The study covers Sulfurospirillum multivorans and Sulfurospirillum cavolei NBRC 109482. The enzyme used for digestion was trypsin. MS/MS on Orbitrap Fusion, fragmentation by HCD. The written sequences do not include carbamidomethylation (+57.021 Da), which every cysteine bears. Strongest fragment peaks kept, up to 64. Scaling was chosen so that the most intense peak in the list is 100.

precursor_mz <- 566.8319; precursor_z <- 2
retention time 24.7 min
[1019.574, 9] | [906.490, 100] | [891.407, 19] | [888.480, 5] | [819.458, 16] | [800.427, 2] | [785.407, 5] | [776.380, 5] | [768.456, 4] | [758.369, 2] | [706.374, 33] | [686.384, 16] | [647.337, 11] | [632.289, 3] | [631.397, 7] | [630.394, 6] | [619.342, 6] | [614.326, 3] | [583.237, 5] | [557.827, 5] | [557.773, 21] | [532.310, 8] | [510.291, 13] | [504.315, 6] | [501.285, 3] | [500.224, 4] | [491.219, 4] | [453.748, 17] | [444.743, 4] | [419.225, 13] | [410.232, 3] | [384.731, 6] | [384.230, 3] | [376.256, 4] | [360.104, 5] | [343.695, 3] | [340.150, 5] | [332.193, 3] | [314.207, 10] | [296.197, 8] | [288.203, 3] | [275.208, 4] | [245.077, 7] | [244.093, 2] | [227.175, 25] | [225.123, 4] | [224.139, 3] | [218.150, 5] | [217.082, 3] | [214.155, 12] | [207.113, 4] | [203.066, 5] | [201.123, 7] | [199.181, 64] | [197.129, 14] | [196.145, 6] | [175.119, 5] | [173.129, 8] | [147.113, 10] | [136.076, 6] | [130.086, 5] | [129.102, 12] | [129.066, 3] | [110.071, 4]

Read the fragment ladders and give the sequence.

The uncharged mass of the precursor at m/z 566.8319 (2+) is 1131.649 Da.

In the y series, reading runs from the C-terminus and begins at water plus a proton (19.018):
y1 147.113: +128.095 = K
y2 275.208: +128.095 = K
y3 376.256: +101.048 = T
y4 504.315: +128.059 = Q
y5 619.342: +115.027 = D
y6 706.374: +87.032 = S
y7 819.458: +113.084 = L/I
y8 906.490: +87.032 = S
y9 1019.574: +113.084 = L/I
End of the y ladder to MH+: 113.08 = L/I

Starting from a proton (1.007), the b series reads from the N-terminus:
b2 227.175: +226.168 = tentatively L/I + L/I
b3 314.207: +87.032 = S

The match is the peptide LLSLSDQTKK. Its calculated mass is 1131.650 Da. The mass differences alone cannot distinguish L from I.

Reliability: high, 99%
Matched peaks: y1-H2O (129.102) | y1-NH3 (130.086) | y1 (147.113) | int(LS-CO) (173.129) | a2 (199.181) | int(LS) (201.123) | int(SD) (203.066) | b2 (227.175) | int(DQ) (244.093) | y2 (275.208) | b3-H2O (296.197) | b3 (314.207) | y3 (376.256) | y7^2+ (410.232) | y8-H2O^2+ (444.743) | y8^2+ (453.748) | y9-H2O^2+ (501.285) | y4 (504.315) | y9^2+ (510.291) | prec-H2O^2+ (557.827) | y5 (619.342) | y6 (706.374) | y7 (819.458) | y8-H2O (888.480) | y8 (906.490) | y9 (1019.574)
Apparently also in the isolation window: QIDEDISNAK, charge 2, m/z 566.78; its peaks: y2 (218.150) | y3 (332.193) | y4 (419.225) | y5 (532.310) | y6 (647.337) | y7 (776.380) | y8 (891.407)